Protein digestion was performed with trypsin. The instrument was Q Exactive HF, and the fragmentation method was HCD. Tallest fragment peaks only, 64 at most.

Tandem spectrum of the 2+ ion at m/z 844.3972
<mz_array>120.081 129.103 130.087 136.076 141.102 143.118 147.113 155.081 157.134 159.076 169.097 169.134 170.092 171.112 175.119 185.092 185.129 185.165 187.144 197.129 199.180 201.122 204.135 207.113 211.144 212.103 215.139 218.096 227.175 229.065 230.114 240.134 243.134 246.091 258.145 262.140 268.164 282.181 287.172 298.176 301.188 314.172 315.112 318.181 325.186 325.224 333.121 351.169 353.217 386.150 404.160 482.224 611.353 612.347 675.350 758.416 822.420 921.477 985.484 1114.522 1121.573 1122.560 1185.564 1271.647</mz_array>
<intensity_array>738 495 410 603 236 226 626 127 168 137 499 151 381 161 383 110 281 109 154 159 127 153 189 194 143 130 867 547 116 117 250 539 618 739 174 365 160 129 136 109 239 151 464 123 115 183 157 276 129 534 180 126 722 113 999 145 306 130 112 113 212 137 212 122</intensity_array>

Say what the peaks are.
120.081 imm. F, 129.103 y1-H2O, 130.087 y1-NH3, 136.076 imm. Y, 143.118 internal-AV-CO, 147.113 y1, 155.081 internal-PG, 159.076 internal-SA, 171.112 internal-AV, 204.135 y2, 212.103 internal-PGG, 218.096 a2, 229.065 b2-NH3, 240.134 internal-SAV-H2O, 246.091 b2, 258.145 internal-SAV, 287.172 y3-CH4SO, 315.112 b3-H2O, 325.186 internal-PGGI, 333.121 b3, 351.169 y3, 386.150 b4-H2O, 404.160 b4, 611.353 y7-CH4SO, 675.350 y7, 758.416 y8-CH4SO, 822.420 y8, 985.484 y9, 1114.522 y10, 1185.564 y11

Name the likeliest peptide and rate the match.
NMSAVAEYFPGGIM[+15.9949]GK, 99%

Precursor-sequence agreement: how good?
That is an error of +3.1 ppm, since the calculated m/z is 844.3946.

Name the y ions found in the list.
y1, y2, y3, y7, y8, y9, y10 and y11.